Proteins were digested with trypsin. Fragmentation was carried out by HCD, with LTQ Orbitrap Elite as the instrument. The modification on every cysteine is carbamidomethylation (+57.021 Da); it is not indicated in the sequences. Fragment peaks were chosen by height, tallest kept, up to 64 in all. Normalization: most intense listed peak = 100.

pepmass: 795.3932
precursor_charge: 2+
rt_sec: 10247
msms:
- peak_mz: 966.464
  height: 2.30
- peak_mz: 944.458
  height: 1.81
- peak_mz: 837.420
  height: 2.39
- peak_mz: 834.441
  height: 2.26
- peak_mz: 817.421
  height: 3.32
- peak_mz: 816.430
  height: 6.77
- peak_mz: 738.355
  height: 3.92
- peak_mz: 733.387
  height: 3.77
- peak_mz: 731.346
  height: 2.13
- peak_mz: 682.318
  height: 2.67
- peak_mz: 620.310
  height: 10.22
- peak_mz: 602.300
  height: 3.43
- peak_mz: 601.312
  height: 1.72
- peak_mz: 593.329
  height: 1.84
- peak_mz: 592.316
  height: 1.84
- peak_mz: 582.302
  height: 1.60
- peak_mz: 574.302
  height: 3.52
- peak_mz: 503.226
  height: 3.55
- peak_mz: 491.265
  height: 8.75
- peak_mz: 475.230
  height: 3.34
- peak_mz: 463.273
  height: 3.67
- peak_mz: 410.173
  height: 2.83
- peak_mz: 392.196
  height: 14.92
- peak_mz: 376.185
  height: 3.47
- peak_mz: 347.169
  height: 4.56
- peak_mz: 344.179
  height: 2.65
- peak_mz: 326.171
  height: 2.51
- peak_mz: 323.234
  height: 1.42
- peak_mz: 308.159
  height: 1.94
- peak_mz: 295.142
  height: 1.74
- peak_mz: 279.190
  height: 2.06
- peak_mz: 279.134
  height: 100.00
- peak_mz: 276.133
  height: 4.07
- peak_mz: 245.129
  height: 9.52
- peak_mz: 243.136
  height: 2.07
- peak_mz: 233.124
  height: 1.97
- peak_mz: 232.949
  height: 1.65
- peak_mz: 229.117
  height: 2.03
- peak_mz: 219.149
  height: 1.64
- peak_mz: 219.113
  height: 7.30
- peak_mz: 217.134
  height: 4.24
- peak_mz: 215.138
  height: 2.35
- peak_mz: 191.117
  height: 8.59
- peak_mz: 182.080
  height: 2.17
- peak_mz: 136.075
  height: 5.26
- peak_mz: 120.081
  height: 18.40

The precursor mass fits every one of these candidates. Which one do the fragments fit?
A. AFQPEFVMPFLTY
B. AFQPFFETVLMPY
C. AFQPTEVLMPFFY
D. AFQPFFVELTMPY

D = AFQPFFVELTMPY.

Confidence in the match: 0.99
Labelled peaks:
- imm. F, 120.081
- imm. Y, 136.075
- y_1, 182.080
- a_2, 191.117
- LT internal, 215.138
- PF-CO internal, 217.134
- b_2, 219.113
- VE internal, 229.117
- PF internal, 245.129
- FQ internal, 276.133
- y_2, 279.134
- FF internal, 295.142
- ELT-H2O internal, 326.171
- ELT internal, 344.179
- b_3, 347.169
- FVE internal, 376.185
- PFF internal, 392.196
- y_3, 410.173
- PFFV internal, 491.265
- PFFVEL internal, 733.387
- b_6, 738.355
- b_7, 837.420
- b_8, 966.464